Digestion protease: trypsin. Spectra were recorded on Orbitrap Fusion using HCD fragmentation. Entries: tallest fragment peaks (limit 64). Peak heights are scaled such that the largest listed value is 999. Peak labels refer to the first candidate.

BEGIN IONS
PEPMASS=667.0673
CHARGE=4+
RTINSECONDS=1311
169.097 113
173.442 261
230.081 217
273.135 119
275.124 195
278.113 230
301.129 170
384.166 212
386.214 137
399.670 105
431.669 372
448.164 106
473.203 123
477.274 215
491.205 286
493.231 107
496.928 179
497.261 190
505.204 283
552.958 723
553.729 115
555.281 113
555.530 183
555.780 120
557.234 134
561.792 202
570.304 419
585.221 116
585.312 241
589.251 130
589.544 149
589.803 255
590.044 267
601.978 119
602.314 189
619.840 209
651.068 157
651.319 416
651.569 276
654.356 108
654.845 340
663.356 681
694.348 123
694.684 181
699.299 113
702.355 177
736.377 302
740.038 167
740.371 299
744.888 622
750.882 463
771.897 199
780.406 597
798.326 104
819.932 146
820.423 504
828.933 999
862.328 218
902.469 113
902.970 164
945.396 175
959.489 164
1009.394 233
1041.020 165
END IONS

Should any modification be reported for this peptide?
Yes. Modification entry: oxidation on M2.

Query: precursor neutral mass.
The neutral mass is 2664.240 Da, from (m/z − 1.00728) × 4.

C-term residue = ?
Arginine, symbol R.

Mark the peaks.
m/z 169.097: internal-PA
m/z 273.135: internal-HY-CO
m/z 275.124: internal-HH
m/z 278.113: internal-YN
m/z 301.129: internal-HY
m/z 384.166: b3-CH4SO
m/z 386.214: y4
m/z 431.669: b6^2
m/z 448.164: b3
m/z 477.274: y9^2
m/z 496.928: y14^3
m/z 497.261: y14^3 isotope
m/z 505.204: b7^2
m/z 552.958: y16^3
m/z 553.729: b8^2
m/z 555.281: y20^4
m/z 555.530: y20^4 isotope
m/z 555.780: y20^4 2nd isotope
m/z 561.792: y11-NH3^2
m/z 570.304: y11^2
m/z 585.221: b4
m/z 589.251: b9^2
m/z 589.544: y21^4
m/z 601.978: y17^3
m/z 602.314: y17^3 isotope
m/z 619.840: y12^2
m/z 651.068: precursor-CH4SO^4
m/z 651.319: precursor-CH4SO^4 isotope
m/z 651.569: precursor-CH4SO^4 2nd isotope
m/z 654.356: y13-H2O^2
m/z 654.845: y13-NH3^2
m/z 663.356: y13^2
m/z 694.348: y19^3
m/z 694.684: y19^3 isotope
m/z 736.377: y14-NH3^2
m/z 740.038: y20^3
m/z 740.371: y20^3 isotope
m/z 744.888: y14^2
m/z 771.897: y15-NH3^2
m/z 780.406: y15^2
m/z 819.932: y16-H2O^2
m/z 820.423: y16-NH3^2
m/z 828.933: y16^2
m/z 862.328: b6
m/z 902.469: y17^2
m/z 902.970: y17^2 isotope
m/z 945.396: b7-CH4SO
m/z 959.489: y18^2
m/z 1009.394: b7
m/z 1041.020: y19^2

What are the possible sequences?
1) YM(+15.99)HHYNFPAYSVGEARPSRGPGR, confident, 99%